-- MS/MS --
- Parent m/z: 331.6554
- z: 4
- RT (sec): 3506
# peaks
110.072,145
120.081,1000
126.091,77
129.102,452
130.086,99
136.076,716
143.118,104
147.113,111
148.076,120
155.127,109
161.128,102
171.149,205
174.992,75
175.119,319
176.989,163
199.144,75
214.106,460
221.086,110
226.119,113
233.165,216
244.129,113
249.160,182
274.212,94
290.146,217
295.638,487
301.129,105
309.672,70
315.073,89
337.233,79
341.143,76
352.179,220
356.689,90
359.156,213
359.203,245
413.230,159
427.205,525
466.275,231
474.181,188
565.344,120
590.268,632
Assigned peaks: 175.119: y1 | 290.146: y2 | 427.205: y3 | 214.106: y3(2+) | 590.268: y4 | 295.638: y4(2+) | 352.179: y5(2+) | 244.129: b2 | 359.156: b3 | 474.181: b4 | 226.119: b2-H2O | 341.143: b3-H2O | 301.129: internal YH | 110.072: H immonium | 120.081: F immonium | 136.076: Y immonium
Proposed peptides: {"KDN(deam)DFIYHDR": "99%"}
Modified residues: deamidation on N3
Chemical formula: C58H82N16O20
Calculated mass: 1322.5891 Da
Share of listed intensity explained: 62%
Taxon: Homo sapiens
Order taken from the database: K1-D2

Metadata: Species: Homo sapiens. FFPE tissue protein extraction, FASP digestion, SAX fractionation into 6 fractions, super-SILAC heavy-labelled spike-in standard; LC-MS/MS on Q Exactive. Conditions of this sample: material: prostate tissue, FFPE radical prostatectomy; extract: whole cell protein extract, FASP digest; method: super-SILAC spike-in, SAX fractionation, Q Exactive. The peptides come from proteins digested with trypsin. Frag. method: HCD.